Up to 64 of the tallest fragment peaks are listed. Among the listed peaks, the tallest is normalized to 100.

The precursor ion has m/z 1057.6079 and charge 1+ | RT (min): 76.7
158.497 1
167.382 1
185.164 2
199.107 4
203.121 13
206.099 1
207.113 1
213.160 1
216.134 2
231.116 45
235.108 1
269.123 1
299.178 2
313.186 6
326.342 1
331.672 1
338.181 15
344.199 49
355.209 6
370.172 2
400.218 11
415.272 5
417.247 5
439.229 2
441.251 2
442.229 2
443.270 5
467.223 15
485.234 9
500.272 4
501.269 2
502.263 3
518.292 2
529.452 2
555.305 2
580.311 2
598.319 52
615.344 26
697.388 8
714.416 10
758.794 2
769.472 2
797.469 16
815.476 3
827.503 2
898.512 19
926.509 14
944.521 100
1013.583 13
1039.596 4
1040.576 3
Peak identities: 598.319: y5-NH3 | 344.199: b3 | 231.116: b2 | 615.344: y5 | 898.512: a8 | 797.469: b7 | 926.509: b8 | 203.121: a2 | 714.416: y6 | 697.388: y6-NH3 | 355.209: PTR internal | 443.270: b4 | 415.272: a4 | 417.247: y3 | 1039.596: precursor-H2O | 199.107: PT internal | 1040.576: precursor-NH3 | 769.472: a7 | 827.503: y7 | 185.164: VI-CO internal | 501.269: y4-NH3 | 518.292: y4 | 213.160: VI internal
First choice: MVIVPTREL
ID confidence: confident, 99%
Mass error: +0.4 ppm | Intensity explained: 59% | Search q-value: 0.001 | Source protein: Probable ATP-dependent RNA helicase DDX6 (DDX6, P26196) | Protein's organism: Homo sapiens | Measured neutral mass: 1056.601 Da | Residues the ladder does not order: M1-V2

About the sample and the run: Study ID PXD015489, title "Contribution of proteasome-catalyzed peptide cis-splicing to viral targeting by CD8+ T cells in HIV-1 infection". Sample: Homo sapiens. Sample conditions: strain: CD4.221 HLA-C*03:03 transfectant; material: B cell line cells; treatment: HIV-1 NL4-3 infection; extract: HLA class I-bound peptides (W6/32 immunoprecipitation). Measurement was carried out with no protease digestion. The experiment used Orbitrap Fusion Lumos as its mass spectrometer.